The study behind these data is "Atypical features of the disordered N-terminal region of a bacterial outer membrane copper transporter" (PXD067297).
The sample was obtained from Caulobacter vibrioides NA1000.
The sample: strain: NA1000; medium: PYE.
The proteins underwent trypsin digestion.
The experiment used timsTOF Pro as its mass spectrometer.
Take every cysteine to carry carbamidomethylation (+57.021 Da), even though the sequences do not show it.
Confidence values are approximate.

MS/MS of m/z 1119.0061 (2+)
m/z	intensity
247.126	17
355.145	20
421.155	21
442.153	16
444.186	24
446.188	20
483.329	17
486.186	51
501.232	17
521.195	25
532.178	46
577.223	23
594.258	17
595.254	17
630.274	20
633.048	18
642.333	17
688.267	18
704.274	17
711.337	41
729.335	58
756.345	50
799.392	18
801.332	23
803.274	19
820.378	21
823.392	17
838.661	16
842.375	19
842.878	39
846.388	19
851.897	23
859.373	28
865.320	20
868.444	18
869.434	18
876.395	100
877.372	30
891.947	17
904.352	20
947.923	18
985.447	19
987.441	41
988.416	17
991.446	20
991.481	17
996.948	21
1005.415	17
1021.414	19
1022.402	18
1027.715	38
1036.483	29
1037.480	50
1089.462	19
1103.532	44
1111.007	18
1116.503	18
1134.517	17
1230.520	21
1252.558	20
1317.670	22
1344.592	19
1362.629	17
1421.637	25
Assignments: 247.126: y2, 876.395: y8, 1103.532: y10, 444.186: b5, 1021.414: b10, 1134.517: b11, 859.373: y8-NH3, 688.267: b7-H2O, 803.274: b8-H2O, 904.352: b9-H2O, 1116.503: b11-H2O, 1230.520: b12-H2O, 1344.592: b13-NH3
Sequence: ASMPGMMDTVLNLGLNDETVE [toss-up, 60%]